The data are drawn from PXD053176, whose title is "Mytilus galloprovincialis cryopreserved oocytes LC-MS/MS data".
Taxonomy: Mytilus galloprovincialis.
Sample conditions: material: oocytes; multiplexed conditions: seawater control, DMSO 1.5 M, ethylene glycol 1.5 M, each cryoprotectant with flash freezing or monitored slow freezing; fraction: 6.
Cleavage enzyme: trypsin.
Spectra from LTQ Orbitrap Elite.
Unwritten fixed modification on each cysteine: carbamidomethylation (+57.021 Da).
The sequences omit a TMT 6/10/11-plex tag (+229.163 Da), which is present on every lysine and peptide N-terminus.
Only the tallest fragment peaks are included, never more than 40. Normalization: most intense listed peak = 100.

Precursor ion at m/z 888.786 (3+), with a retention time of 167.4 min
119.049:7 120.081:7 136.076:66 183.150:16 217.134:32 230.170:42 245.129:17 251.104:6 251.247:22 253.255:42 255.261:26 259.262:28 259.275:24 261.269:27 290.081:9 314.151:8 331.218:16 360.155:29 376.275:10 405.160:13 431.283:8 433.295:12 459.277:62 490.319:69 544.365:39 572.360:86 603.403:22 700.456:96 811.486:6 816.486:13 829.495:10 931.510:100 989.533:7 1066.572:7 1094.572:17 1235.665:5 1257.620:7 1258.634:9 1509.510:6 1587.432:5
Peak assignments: b6 (931.51); y5 (700.46); b3 (572.36); y3 (490.32); Imm-Y (136.08); b2 (459.28); tag ion (230.17); a3 (544.37); internal PF-CO (217.13); internal PFD (360.16); y4 (603.40); b7 (1094.57); internal PF (245.13); b1 (331.22); internal PFC (405.16); b5 (816.49); y2 (433.30); y1 (376.28); y6 (829.50); internal CE (290.08); a2 (431.28); Imm-F (120.08); a7 (1066.57); y7 (989.53); internal YS (251.10); y6-H2O (811.49)
Call: TQLPFDYYSSPFCEPIGGK [firm]
Calculated mass: 2663.3347 Da
Backbone bonds with an ion: 13 of 18
Species: Mytilus galloprovincialis
Observed mass: 2663.336 Da